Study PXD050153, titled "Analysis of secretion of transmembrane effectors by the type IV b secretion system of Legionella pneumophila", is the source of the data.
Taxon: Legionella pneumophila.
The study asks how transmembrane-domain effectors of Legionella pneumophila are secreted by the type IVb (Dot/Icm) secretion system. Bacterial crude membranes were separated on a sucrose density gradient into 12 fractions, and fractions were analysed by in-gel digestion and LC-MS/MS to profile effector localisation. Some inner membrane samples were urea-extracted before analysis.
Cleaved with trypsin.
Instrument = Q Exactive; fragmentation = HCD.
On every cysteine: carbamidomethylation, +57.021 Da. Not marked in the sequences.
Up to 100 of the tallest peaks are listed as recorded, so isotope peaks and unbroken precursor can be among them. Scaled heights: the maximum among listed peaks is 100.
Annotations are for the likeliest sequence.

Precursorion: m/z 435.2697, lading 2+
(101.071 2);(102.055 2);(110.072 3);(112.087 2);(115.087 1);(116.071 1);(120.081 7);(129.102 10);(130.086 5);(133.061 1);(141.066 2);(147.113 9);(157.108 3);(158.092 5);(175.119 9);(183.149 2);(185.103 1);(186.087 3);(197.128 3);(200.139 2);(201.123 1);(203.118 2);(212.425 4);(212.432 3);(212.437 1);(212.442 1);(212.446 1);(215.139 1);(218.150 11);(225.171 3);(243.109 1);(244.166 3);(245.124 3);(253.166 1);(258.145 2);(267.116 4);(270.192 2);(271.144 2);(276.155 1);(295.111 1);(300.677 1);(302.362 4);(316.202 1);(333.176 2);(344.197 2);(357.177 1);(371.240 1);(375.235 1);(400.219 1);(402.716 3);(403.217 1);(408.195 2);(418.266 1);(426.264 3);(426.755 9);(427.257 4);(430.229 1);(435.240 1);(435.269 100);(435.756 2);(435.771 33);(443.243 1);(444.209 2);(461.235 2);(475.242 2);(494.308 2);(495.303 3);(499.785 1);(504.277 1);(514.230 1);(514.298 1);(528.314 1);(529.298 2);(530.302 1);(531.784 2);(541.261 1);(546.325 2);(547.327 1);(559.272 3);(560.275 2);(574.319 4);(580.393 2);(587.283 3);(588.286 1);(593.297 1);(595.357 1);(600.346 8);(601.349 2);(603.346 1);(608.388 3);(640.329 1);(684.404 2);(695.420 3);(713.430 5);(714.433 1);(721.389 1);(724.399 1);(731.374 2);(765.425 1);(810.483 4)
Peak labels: 175.119: y1 | 375.235: y3 | 600.346: y5 | 300.677: y5^2 | 713.430: y6 | 270.192: b2 | 495.303: b4 | 608.388: b5 | 695.420: b6 | 157.108: y1-H2O | 158.092: y1-NH3 | 245.124: y2-NH3 | 253.166: b2-NH3 | 580.393: a5 | 426.264: precursor-H2O^2 | 426.755: precursor-NH3^2 | 435.269: precursor^2 | 101.071: imm. Q | 112.087: imm. R-NH3 | 427.257: precursor-NH3^2 M+1 | 435.771: precursor^2 M+1 | 601.349: y5 M+1 | 714.433: y6 M+1
Peptide: RLPQISR (prob. 95%)
Monoisotopic mass: 868.5243 Da | Error: +0.6 ppm | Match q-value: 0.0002 | Protein: Type 4 coupling protein DotL (dotL, Q5ZYC6) | Species: Legionella pneumophila | Measured neutral mass: 868.525 Da | Cleavage: one end was not made by the enzyme | Stretches of unproven order: P3-Q4